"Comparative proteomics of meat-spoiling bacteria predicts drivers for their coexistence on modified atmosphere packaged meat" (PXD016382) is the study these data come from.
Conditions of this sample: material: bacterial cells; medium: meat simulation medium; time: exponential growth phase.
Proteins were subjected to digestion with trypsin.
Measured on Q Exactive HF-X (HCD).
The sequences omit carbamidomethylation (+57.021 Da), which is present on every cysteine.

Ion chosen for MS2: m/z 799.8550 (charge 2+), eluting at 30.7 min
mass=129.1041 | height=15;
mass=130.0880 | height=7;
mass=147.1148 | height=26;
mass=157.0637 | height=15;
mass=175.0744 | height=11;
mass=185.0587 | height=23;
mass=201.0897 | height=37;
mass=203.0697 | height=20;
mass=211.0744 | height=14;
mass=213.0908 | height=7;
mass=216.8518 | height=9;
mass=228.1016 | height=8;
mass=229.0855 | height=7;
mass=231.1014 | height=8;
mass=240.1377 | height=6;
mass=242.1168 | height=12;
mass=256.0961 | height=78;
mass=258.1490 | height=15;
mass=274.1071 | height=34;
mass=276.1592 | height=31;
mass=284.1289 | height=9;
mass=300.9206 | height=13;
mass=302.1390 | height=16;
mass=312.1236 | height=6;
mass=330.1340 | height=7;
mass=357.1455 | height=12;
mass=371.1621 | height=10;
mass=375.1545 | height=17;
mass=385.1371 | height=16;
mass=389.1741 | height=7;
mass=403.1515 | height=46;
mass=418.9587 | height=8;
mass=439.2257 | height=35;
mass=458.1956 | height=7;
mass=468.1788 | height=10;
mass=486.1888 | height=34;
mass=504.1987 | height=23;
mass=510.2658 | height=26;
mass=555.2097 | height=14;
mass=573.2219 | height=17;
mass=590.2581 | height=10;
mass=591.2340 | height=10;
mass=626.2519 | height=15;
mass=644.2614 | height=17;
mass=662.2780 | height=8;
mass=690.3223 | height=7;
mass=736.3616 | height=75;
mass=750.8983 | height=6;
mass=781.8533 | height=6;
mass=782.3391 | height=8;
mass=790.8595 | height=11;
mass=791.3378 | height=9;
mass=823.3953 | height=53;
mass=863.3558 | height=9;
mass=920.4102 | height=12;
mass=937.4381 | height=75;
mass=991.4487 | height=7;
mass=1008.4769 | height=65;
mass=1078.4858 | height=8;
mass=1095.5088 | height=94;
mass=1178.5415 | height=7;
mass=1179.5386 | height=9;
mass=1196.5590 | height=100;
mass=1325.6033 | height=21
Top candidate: N[Deamidated]SAETSANSPEAYEK
Reliability: near certain
Molecular formula: C65H99N17O30
Theoretical neutral mass: 1597.6744 Da
Intensity explained: 85%
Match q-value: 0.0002
Fragment ions: 129.1041 y1-H2O, 130.0880 y1-NH3, 147.1148 y1, 175.0744 a2, 185.0587 b2-H2O, 201.0897 AE internal, 203.0697 b2, 213.0908 ET-H2O internal, 231.1014 ET internal, 256.0961 b3-H2O, 258.1490 y2-H2O, 274.1071 b3, 276.1592 y2, 284.1289 AET-H2O internal, 302.1390 AET internal, 375.1545 a4, 385.1371 b4-H2O, 389.1741 SAET internal, 403.1515 b4, 439.2257 y3, 486.1888 b5-H2O, 504.1987 b5, 510.2658 y4, 573.2219 b6-H2O, 590.2581 PEAYE internal, 591.2340 b6, 644.2614 b7-H2O, 662.2780 b7, 736.3616 y6, 791.3378 parent-NH3++, 823.3953 y7, 863.3558 b9, 920.4102 y8-NH3, 937.4381 y8, 991.4487 y9-NH3, 1008.4769 y9, 1078.4858 y10-NH3, 1095.5088 y10, 1178.5415 y11-H2O, 1179.5386 y11-NH3, 1196.5590 y11, 1325.6033 y12